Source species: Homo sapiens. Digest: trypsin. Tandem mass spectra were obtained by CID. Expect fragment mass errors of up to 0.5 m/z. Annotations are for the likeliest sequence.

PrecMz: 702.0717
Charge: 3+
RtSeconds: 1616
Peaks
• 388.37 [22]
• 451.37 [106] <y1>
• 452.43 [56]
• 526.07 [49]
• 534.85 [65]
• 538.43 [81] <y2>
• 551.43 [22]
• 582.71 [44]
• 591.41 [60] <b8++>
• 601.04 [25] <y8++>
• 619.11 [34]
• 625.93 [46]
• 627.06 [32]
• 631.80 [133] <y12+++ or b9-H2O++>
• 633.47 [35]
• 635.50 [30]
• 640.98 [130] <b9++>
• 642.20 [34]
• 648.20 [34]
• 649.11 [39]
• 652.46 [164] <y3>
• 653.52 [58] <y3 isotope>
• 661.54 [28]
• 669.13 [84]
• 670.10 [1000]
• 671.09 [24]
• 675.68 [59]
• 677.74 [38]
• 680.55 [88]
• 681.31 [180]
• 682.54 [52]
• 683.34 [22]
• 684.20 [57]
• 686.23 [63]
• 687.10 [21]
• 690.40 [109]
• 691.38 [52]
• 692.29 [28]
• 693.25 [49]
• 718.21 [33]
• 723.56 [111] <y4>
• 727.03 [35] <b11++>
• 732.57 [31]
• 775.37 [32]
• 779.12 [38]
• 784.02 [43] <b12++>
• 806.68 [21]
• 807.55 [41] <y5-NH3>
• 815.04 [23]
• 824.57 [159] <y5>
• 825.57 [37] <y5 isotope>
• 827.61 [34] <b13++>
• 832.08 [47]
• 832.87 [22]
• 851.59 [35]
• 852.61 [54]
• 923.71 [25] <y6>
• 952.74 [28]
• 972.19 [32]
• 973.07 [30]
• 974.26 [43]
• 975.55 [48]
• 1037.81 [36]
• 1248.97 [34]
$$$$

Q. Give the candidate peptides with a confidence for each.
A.
1. IVSGK[+304.2071]DYNVTANSK[+304.2071] | high, 99%

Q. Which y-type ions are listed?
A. y1, y2, y3, y4, y5, y6 and y8.